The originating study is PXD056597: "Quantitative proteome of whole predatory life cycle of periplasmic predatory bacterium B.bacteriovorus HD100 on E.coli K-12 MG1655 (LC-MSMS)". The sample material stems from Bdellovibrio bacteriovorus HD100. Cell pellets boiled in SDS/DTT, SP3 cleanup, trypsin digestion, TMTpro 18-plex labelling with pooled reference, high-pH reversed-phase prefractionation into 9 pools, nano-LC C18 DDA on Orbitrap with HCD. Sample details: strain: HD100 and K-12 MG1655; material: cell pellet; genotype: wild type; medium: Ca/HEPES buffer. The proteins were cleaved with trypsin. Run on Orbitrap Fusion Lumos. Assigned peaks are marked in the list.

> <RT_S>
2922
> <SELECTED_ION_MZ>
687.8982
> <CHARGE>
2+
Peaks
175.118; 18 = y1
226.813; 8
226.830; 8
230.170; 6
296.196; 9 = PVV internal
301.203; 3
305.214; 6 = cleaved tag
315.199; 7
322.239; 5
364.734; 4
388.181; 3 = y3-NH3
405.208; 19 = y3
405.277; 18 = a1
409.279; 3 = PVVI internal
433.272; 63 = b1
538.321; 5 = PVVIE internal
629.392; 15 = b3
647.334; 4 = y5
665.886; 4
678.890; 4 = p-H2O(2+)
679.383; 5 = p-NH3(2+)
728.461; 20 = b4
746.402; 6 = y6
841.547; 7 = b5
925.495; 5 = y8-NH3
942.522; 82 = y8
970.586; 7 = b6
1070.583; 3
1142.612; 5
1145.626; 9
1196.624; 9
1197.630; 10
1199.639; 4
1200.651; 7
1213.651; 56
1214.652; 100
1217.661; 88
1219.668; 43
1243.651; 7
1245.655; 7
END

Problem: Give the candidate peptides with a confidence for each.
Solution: (tmtpro)-QPVVIETER (99%)